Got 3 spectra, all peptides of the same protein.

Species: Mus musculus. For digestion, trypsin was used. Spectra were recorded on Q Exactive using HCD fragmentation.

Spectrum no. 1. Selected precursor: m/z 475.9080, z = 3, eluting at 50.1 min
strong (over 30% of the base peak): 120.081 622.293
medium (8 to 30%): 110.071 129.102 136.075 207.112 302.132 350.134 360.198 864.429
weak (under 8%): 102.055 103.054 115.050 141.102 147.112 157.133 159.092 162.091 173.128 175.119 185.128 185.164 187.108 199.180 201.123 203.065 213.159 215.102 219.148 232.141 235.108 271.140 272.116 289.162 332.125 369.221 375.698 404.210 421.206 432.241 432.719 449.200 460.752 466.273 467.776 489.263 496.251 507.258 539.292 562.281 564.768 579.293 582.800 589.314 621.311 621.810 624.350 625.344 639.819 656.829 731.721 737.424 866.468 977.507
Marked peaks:
ion	m/z
immonium F	120.081
y5	622.293
y3	360.198
y6	864.429
a2	207.112
b3	350.134
SDV internal	302.132
y7++	489.263
b2	235.108
a4	421.206
DV-CO internal	187.108
y1	175.119
b4	449.200
y7	977.507
y6++	432.719
VI-CO internal	185.164
DV internal	215.102
b3-H2O	332.125
SD internal	203.065
y2	289.162
VI internal	213.159
y10++	639.819
b5	562.281
Putative IDs:
1. FSDVIK[GG]FDANR [firm]

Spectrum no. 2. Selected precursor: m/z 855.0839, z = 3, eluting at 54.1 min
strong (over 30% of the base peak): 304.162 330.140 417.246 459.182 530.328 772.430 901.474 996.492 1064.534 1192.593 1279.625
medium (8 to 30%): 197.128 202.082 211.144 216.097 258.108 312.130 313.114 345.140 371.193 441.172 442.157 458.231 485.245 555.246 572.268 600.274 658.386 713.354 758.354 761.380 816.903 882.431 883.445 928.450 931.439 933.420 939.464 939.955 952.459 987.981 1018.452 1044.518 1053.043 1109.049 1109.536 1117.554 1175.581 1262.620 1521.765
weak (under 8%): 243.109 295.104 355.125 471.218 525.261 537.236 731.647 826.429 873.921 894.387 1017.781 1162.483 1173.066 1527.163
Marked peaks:
ion	m/z
y10	1279.625
y8	1064.534
y7	901.474
b4	459.182
y6	772.430
y3	417.246
y9	1192.593
y15++	996.492
y2	304.162
b3	330.140
y4	530.328
y11	1521.765
QE internal	258.108
b2	202.082
y14++	939.955
y5	658.386
SQ internal	216.097
b5	572.268
b3-H2O	312.130
b4-NH3	442.157
SQE internal	345.140
y16++	1053.043
y13++	882.431
y11++	761.380
b3-NH3	313.114
y15-NH3++	987.981
y12-NH3++	816.903
y17++	1117.554
b5-NH3	555.246
NQK[GG] internal	485.245
DNQK[GG] internal	600.274
y16-NH3++	1044.518
b4-H2O	441.172
y14-NH3++	931.439
y17-NH3++	1109.049
QEI internal	371.193
y18-NH3++	1173.066
NQ internal	243.109
y13-NH3++	873.921
LDNQ internal	471.218
Putative IDs:
1. NSQEILDNQK[GG]SQYENQLLER [firm]

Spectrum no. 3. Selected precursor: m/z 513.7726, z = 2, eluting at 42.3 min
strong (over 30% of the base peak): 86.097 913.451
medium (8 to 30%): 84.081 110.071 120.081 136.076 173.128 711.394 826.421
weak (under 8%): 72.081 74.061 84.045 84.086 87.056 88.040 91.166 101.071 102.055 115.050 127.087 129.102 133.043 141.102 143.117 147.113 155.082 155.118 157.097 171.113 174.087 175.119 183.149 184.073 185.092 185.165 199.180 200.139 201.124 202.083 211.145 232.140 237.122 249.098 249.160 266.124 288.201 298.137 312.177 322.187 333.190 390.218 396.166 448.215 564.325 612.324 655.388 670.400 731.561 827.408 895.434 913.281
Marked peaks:
ion	m/z
immonium L/I	86.097
y6	913.451
y5	826.421
a2	173.128
y4	711.394
immonium F	120.081
y1	175.119
b2	201.124
y3	564.325
y2	322.187
immonium D	88.040
y6-H2O	895.434
b3-H2O	298.137
Putative IDs:
1. ISDFK[GG]FR [firm]

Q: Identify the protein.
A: Interferon-induced very large GTPase 1 (Gvin1, Q80SU7).